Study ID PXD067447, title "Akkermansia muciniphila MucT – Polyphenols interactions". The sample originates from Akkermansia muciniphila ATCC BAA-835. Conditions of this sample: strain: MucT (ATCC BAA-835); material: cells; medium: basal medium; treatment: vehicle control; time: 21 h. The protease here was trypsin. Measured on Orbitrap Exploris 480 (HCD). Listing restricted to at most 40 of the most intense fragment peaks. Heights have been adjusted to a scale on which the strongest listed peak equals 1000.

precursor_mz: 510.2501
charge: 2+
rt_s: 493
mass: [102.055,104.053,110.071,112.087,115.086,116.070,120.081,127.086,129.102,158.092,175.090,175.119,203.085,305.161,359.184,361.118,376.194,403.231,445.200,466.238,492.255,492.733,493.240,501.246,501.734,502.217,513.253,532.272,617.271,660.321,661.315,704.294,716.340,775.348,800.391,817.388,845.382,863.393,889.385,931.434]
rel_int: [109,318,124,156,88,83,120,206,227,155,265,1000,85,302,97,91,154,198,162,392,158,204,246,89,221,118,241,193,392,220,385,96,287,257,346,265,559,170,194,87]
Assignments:
ion	m/z
immonium E	102.055
immonium M	104.053
immonium R-NH3	112.087
y1-NH3	158.092
a2	175.090
y1	175.119
b2	203.085
b3	359.184
y3	403.231
precursor-H2O++	501.246
precursor-NH3++	501.734
y4	532.272
b5	617.271
y5	661.315
b6	716.340
y6-NH3	800.391
a7	817.388
b7	845.382
y7-NH3	931.434
Sequence: AMREEVER
Confidence in the match: confident, 99%
Modified residues: none; Calculated monoisotopic mass: 1018.4866 Da; Precursor mass error: -0.9 ppm; Share of listed intensity explained: 57%; Bonds covered: 6 of 7; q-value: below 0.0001; Protein's organism: Akkermansia muciniphila; Order not fixed by the main ion series: A1-M2
Likely also present: MNDFHNSR (2+, m/z 510.72): b3 361.118, y3 376.194, y4 513.253, y5 660.321, y6 775.348, y7 889.385